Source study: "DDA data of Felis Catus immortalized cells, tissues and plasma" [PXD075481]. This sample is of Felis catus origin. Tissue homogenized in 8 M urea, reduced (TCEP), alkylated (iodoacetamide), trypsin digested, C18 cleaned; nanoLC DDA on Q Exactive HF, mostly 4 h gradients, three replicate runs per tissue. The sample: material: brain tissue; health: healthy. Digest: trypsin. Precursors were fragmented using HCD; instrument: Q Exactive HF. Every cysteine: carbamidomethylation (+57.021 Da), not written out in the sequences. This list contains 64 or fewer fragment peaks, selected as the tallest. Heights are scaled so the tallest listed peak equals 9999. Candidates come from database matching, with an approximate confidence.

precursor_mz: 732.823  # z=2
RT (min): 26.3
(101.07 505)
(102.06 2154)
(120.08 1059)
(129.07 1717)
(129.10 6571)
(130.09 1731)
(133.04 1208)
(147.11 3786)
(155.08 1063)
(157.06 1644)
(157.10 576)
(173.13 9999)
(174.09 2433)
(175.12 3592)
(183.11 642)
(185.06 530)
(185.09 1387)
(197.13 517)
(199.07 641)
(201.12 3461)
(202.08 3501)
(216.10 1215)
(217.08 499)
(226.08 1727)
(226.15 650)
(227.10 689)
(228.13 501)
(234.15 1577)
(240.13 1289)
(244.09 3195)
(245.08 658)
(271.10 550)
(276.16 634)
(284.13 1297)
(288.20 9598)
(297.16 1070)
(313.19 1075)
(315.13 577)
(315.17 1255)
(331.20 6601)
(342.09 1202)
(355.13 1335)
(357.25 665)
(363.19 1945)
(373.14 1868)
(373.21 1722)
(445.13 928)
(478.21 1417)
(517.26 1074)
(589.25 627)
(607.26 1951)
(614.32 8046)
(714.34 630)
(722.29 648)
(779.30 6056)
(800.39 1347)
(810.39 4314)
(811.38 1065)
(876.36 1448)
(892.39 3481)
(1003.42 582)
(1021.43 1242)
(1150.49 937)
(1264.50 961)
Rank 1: SLNEELGDEDSEK (prob. 99%)
Mods: none | Monoisotopic mass: 1463.6264 Da | Share of listed intensity explained: 40% | Bonds covered: 11 of 12 | Source protein: Regulator of G protein signaling 12 (RGS12, A0ABI7Z6D9) | Residues: 876-888 | Measured neutral mass: 1463.631 Da | Residues the ladder does not order: S1-L2
Assignments: 173.13: a2; 129.10: y1-18; 779.30: y7; 147.11: y1; 892.39: y8; 201.12: b2; 102.06: immonium E; 607.26: y5; 363.19: y3; 373.14: internal-NEE; 130.09: y1-17; 478.21: y4; 315.17: b3; 1021.43: y9; 297.16: b3-18; 1150.49: y10; 722.29: y6; 183.11: b2-18; 276.16: y2; 589.25: y5-18; 1003.42: y9-18